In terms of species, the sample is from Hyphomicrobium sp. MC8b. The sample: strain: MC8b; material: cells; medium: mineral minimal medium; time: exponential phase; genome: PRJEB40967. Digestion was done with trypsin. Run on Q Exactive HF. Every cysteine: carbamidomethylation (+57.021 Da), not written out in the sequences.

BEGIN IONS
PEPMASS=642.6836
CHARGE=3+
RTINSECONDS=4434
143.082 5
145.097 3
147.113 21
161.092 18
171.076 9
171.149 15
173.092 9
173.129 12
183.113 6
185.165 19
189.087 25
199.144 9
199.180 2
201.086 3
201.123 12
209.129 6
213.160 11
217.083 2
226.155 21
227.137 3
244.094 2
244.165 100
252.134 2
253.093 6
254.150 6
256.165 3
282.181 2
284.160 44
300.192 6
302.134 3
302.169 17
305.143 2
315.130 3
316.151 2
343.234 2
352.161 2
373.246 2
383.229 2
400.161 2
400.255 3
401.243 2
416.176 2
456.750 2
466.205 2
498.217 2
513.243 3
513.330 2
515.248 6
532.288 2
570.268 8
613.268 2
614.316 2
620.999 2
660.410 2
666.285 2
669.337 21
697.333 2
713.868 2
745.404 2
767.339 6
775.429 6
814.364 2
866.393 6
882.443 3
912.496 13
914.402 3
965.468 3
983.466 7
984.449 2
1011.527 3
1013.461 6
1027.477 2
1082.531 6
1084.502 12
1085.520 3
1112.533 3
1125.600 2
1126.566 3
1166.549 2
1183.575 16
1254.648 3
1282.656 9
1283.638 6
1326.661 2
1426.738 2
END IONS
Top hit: TSIVVTAENVHDFLGVPK (prob. 99%)
Modifications: none | Formula: C87H140N22O27 | Error: +1.6 ppm | Matched intensity: 71% | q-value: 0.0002 | Source protein: Lon protease (lon, A0A1I7NGD9) | Position in protein: 570-587 | Precursor neutral mass: 1925.029 Da
Fragment ions: 145.097 is int TA-CO, 147.113 is y1, 161.092 is a2, 171.076 is b2-H2O, 171.149 is int VV-CO, 173.092 is int TA, 173.129 is int SI-CO, 183.113 is int SI-H2O, 185.165 is int IV-CO, 189.087 is b2, 199.144 is int VV, 201.086 is int AE, 201.123 is int SI, 213.160 is int IV, 226.155 is y2-H2O, 227.137 is y2-NH3, 244.094 is int EN, 244.165 is y2, 253.093 is int HD, 254.150 is int GVP, 282.181 is int SIV-H2O, 284.160 is b3-H2O, 300.192 is int SIV, 302.134 is int TAE, 302.169 is b3, 315.130 is int AEN, 343.234 is y3, 352.161 is int VHD, 373.246 is a4, 383.229 is b4-H2O, 400.161 is int HDF, 400.255 is y4, 401.243 is b4, 416.176 is int TAEN, 456.750 is y8++, 466.205 is int NVHD, 513.243 is int HDFL, 513.330 is y5, 660.410 is y6, 713.868 is y13++, 775.429 is y7, 912.496 is y8, 1125.600 is y10, 1254.648 is y11, 1426.738 is y13